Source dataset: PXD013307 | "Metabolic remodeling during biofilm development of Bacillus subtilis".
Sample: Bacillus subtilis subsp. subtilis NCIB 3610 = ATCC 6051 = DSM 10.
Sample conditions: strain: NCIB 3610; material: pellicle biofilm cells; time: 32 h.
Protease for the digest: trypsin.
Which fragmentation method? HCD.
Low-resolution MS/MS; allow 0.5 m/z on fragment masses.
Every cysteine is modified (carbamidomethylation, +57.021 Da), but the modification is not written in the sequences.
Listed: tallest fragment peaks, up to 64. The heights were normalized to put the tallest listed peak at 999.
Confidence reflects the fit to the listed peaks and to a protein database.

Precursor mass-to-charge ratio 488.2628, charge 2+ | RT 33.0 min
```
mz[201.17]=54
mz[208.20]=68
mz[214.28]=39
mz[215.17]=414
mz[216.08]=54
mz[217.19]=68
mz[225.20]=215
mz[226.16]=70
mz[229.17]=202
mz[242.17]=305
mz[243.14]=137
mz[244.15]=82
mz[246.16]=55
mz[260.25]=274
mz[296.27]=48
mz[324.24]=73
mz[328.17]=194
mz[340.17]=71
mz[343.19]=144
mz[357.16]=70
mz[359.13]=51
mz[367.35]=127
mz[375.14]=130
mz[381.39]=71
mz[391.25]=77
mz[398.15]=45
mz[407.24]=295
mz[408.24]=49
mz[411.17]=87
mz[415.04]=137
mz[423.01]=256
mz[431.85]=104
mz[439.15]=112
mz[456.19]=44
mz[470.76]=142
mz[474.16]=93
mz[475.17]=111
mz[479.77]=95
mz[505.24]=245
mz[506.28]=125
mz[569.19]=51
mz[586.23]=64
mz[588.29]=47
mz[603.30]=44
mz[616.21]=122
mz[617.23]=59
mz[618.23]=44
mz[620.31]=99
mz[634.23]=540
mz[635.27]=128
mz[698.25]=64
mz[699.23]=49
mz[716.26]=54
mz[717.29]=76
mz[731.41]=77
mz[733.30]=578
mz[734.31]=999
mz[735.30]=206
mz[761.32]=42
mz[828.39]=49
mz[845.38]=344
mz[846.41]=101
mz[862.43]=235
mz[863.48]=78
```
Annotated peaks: 215.17 a2 | 242.17 y2-H2O | 260.25 y2 | 324.24 b3-H2O | 367.35 y6++ | 391.25 y3 | 505.24 y4 | 616.21 y5-H2O | 634.23 y5 | 635.27 y5 13C | 698.25 b6-H2O | 716.26 b6 | 733.30 y6 | 828.39 y7-H2O | 846.41 y7
Hits:
#1 EIVENMIK (confidence 99%)
PTMs: none
Molecular formula: C42H74N10O14S
Theoretical neutral mass: 974.5107 Da
Matched intensity: 34%
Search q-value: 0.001
Protein: Protein translocase subunit SecA (secA, P28366)
Protein positions: 625-632
Organism: Bacillus subtilis
Observed mass: 974.511 Da
Residues whose order the peaks leave open: I7-K8